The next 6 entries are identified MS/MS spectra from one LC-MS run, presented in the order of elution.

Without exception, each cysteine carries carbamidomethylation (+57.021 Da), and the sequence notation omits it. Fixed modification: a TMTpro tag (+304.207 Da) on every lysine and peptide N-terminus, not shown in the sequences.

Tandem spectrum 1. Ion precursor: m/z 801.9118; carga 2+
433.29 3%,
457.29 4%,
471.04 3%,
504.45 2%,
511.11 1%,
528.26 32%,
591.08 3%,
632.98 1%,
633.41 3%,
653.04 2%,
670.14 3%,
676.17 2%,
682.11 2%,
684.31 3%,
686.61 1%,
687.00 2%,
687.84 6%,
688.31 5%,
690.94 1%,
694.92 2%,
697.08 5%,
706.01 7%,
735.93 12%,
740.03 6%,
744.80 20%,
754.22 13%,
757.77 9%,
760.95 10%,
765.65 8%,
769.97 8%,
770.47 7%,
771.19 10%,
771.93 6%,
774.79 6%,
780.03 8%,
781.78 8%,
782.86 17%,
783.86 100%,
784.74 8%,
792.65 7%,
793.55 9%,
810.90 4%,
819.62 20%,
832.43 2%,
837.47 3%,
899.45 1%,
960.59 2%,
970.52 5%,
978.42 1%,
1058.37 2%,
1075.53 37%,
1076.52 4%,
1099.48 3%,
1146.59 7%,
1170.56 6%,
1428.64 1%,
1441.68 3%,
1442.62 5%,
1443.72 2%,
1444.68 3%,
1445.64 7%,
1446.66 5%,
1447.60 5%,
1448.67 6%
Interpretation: QAEAQQDAPANR (confident)
PTMs: only the fixed ones | Chemical formula: C59[13C]7H108N20[15N]2O24 | Calculated mass: 1601.8082 Da | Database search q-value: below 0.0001 | Measured neutral mass: 1601.809 Da
Peaks accounted for:
433.29  b1
457.29  y4
528.26  y5
633.41  b3
754.22  y7-NH3
771.19  y7
832.43  b5
960.59  b6
970.52  y9
1058.37  b7-NH3
1075.53  b7
1076.52  b7 M+1
1099.48  y10
1146.59  b8
1170.56  y11
1428.64  b11

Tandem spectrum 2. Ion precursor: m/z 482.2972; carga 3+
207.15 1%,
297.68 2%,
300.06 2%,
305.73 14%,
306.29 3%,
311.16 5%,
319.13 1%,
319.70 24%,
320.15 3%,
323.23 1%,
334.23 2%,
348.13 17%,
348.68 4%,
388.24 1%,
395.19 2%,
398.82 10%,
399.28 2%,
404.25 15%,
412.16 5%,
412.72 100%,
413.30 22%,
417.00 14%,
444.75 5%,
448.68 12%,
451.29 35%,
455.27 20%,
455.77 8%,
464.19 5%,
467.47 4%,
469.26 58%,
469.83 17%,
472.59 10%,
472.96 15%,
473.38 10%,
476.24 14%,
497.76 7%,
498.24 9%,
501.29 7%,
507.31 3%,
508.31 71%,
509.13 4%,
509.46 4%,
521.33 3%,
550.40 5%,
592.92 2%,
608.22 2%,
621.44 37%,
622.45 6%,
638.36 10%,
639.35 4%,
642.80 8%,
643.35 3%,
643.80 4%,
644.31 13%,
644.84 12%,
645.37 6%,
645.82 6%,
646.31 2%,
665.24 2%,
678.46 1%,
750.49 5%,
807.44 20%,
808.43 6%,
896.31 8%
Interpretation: VPHGEIGK (confident)
PTMs: only the fixed ones | Chemical formula: C53[13C]14H111N13[15N]4O17 | Calculated mass: 1443.8695 Da | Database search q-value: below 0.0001 | Measured neutral mass: 1443.870 Da
Peaks accounted for:
319.70  b3²⁺
348.13  b4²⁺ or y7³⁺
404.25  b1 or y5²⁺
412.72  b5²⁺
451.29  y1
469.26  b6²⁺
472.96  y6²⁺
476.24  precursor-H2O³⁺
498.24  b7²⁺
501.29  b2
508.31  y2
509.13  y2 M+1
521.33  y7²⁺
621.44  y3
622.45  y3 M+1
638.36  b3
639.35  b3 M+1
750.49  y4
807.44  y5
808.43  y5 M+1

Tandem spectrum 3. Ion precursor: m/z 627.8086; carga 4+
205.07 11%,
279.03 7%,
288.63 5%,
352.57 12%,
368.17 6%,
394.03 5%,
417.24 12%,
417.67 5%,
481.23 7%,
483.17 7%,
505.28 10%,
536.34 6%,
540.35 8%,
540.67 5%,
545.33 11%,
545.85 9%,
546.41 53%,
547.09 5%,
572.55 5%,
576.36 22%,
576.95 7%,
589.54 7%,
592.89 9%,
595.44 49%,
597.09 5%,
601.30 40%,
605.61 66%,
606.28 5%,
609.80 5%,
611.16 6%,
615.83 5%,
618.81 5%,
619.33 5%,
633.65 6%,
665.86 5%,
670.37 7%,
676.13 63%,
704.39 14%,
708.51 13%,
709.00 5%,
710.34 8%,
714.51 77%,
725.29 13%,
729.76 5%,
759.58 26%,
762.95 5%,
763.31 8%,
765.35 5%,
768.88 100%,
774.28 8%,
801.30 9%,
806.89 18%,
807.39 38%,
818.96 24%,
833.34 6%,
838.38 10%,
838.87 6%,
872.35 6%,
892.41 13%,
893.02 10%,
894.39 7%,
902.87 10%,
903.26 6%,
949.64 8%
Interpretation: EAAQEQQDKFNQDYDA (confident)
PTMs: only the fixed ones | Chemical formula: C95[13C]14H164N24[15N]4O39 | Calculated mass: 2507.2062 Da | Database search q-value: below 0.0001 | Measured neutral mass: 2507.205 Da
Peaks accounted for:
205.07  y2
368.17  y3
417.24  b5²⁺
483.17  y4
505.28  b2
545.33  b7²⁺
576.36  b3
611.16  y5
704.39  b4
710.34  y9²⁺
725.29  y6
774.28  y10²⁺
818.96  b9²⁺
833.34  b5
838.38  y11²⁺
872.35  y7
892.41  b10²⁺
902.87  y12²⁺
949.64  b11²⁺

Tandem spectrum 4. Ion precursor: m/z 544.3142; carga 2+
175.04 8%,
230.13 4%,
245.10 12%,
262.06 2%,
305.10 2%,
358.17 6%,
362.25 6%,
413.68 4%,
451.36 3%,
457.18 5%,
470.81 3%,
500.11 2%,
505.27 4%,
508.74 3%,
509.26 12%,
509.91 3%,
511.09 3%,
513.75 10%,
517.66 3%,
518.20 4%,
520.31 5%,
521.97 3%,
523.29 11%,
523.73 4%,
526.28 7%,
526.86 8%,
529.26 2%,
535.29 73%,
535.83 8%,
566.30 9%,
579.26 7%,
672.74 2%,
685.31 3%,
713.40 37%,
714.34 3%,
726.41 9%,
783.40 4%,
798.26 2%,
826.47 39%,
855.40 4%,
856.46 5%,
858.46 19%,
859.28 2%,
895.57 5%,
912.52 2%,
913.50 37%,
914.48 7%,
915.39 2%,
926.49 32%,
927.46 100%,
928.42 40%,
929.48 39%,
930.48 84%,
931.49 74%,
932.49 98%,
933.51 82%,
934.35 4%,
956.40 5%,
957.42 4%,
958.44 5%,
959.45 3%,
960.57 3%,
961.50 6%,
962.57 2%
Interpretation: GFGFLSR (confident)
PTMs: only the fixed ones | Chemical formula: C45[13C]7H79N11[15N]2O12 | Calculated mass: 1086.6147 Da | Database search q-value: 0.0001 | Measured neutral mass: 1086.614 Da
Peaks accounted for:
175.04  y1
245.10  y2-NH3
262.06  y2
358.17  y3-NH3
362.25  b1
505.27  y4-NH3
509.26  b2
535.29  precursor-H2O²⁺
566.30  b3
579.26  y5
713.40  b4
714.34  b4 M+1
726.41  y6
826.47  b5
895.57  b6-H2O
913.50  b6
914.48  b6 M+1

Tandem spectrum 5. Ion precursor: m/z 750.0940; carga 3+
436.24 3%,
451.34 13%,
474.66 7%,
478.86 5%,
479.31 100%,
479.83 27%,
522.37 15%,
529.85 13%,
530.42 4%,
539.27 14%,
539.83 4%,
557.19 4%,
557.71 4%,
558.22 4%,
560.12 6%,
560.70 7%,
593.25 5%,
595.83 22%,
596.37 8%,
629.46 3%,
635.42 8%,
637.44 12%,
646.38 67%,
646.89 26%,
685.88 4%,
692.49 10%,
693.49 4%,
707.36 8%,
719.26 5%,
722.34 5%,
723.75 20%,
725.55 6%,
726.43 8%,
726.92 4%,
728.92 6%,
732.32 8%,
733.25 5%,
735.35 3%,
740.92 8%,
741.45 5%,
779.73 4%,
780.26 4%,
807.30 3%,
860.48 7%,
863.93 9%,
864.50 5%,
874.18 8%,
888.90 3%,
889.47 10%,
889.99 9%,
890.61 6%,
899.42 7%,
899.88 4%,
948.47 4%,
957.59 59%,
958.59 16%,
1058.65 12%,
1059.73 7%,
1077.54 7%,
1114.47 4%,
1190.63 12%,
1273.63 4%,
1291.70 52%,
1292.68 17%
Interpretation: TGDQELEITPPAGLAK (confident)
PTMs: only the fixed ones | Chemical formula: C87[13C]14H168N20[15N]4O32 | Calculated mass: 2247.2608 Da | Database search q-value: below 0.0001 | Measured neutral mass: 2247.260 Da
Peaks accounted for:
451.34  y1
479.31  y7²⁺
522.37  y2
529.85  y8²⁺
539.27  b7²⁺
595.83  b8²⁺
635.42  y3
637.44  b9-H2O²⁺
646.38  b9²⁺
685.88  b10-H2O²⁺
692.49  y4
693.49  y4 M+1
707.36  y11²⁺
860.48  y6
863.93  b14²⁺
948.47  b6
957.59  y7
958.59  y7 M+1
1058.65  y8
1059.73  y8 M+1
1077.54  b7
1190.63  b8
1273.63  b9-H2O
1291.70  b9
1292.68  b9 M+1

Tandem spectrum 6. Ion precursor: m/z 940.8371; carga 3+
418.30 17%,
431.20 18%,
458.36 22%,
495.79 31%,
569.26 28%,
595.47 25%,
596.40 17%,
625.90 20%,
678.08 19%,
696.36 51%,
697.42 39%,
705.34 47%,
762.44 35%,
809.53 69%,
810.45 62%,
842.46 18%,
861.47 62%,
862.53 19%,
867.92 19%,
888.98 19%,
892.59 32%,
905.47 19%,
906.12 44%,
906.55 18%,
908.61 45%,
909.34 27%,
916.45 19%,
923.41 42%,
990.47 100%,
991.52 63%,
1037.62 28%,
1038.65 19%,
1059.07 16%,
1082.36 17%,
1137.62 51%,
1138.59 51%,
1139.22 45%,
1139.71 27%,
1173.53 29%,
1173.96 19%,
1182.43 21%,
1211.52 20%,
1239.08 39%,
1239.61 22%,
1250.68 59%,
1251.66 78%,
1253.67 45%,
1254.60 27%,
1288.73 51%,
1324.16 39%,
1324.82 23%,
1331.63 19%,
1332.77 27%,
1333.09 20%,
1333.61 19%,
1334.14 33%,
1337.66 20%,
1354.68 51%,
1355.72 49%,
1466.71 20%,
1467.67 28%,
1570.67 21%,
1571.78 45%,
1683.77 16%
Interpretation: LTADGVEFLSETDTEVLTHLVAR (confident)
PTMs: only the fixed ones | Chemical formula: C118[13C]7H203N29[15N]2O42 | Calculated mass: 2819.4877 Da | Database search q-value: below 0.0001 | Measured neutral mass: 2819.489 Da
Peaks accounted for:
418.30  b1
431.20  b6²⁺
458.36  y4
595.47  y5
625.90  b9²⁺
678.08  y12²⁺
696.36  y6
705.34  b4
762.44  b5
809.53  y7
842.46  y15²⁺
861.47  b6
862.53  b6 M+1
892.59  b14²⁺
908.61  y8
916.45  y16²⁺
990.47  b7
991.52  b7 M+1
1037.62  y9
1038.65  y9 M+1
1137.62  b8
1173.53  b19-H2O²⁺ or b19-NH3²⁺
1182.43  b19²⁺
1239.08  b20²⁺
1250.68  b9
1253.67  y11
1254.60  y11 M+1
1324.16  b22²⁺
1337.66  b10
1354.68  y12
1355.72  y12 M+1
1466.71  b11
1570.67  y14
1683.77  y15

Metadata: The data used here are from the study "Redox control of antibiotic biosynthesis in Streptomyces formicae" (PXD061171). Species: Streptomyces formicae. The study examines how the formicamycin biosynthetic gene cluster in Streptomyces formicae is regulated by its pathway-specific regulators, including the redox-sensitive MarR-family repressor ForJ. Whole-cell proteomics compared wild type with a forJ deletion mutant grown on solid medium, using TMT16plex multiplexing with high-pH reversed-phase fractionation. Sample conditions: material: whole-cell biomass; medium: SFM agar; time: 5 days growth. The protease here was trypsin. Tandem mass spectra were obtained on Orbitrap Eclipse by means of CID fragmentation. Fragment tolerance: 0.5 m/z.